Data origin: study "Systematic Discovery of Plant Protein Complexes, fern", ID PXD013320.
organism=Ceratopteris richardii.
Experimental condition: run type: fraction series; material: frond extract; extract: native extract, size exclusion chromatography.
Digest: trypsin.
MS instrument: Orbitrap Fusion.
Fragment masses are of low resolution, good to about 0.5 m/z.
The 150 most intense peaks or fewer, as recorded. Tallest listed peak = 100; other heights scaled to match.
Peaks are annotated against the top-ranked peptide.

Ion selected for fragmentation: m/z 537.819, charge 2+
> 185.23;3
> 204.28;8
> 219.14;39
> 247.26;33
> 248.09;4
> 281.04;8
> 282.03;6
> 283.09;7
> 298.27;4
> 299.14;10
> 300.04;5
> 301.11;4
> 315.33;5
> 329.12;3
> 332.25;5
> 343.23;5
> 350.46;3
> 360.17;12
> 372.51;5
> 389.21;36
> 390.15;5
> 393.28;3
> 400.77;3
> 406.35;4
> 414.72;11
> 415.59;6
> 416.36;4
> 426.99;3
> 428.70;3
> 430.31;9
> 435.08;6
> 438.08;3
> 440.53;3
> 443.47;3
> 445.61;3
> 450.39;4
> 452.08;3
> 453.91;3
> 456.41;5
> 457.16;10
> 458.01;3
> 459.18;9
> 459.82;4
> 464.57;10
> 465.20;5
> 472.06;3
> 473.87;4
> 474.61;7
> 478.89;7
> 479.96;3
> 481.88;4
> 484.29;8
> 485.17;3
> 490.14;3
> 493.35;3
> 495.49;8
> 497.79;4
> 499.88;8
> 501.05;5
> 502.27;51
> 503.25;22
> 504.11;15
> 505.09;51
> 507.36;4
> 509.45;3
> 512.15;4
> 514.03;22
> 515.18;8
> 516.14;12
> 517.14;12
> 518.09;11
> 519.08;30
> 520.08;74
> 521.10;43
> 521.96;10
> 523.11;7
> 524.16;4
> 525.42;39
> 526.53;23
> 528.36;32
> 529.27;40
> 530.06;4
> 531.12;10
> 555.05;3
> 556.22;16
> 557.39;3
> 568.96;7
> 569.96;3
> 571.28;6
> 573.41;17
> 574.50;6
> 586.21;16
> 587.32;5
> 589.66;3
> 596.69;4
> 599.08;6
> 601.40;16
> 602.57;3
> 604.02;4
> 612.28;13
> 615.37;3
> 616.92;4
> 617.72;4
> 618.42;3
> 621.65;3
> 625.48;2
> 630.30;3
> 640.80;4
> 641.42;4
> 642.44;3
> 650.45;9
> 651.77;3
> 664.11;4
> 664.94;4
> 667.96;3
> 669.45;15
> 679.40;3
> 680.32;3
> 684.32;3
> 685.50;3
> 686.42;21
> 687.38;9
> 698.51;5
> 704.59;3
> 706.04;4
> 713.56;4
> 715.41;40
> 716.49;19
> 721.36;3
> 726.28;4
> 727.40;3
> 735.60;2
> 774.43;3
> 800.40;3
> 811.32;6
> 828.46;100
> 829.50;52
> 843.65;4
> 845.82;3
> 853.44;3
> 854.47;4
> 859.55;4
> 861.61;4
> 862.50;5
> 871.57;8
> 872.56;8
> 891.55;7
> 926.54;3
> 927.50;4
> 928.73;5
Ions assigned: y_2 = 204.28 | a_2 = 219.14 | b_2 = 247.26 | b_3 = 360.17 | y_4 = 389.21 | y_4 13C = 390.15 | y_8++ = 414.72 | b_4-NH3 = 457.16 | b_4-NH3 13C = 458.01 | y_9++ = 464.57 | y_5 = 502.27 | y_5 13C = 503.25 | prec-H2O++ = 529.27 | b_5-NH3 = 556.22 | b_5-NH3 13C = 557.39 | b_5 = 573.41 | b_5 13C = 574.50 | y_6 = 601.40 | y_6 13C = 602.57 | b_6-NH3 = 669.45 | b_6 = 686.42 | b_6 13C = 687.38 | y_7 = 715.41 | y_7 13C = 716.49 | y_8 = 828.46 | y_8 13C = 829.50 | b_8-NH3 = 854.47 | b_8 = 871.57
Possible sequences:
- FVLNVLGQGK [99%]
Mods: none
Calculated monoisotopic mass: 1073.6233 Da
Matched intensity: 41%
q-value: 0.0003
Taxon: Ceratopteris richardii
Measured neutral mass: 1073.623 Da
Order not shown by the fragments: G7-Q8, G9-K10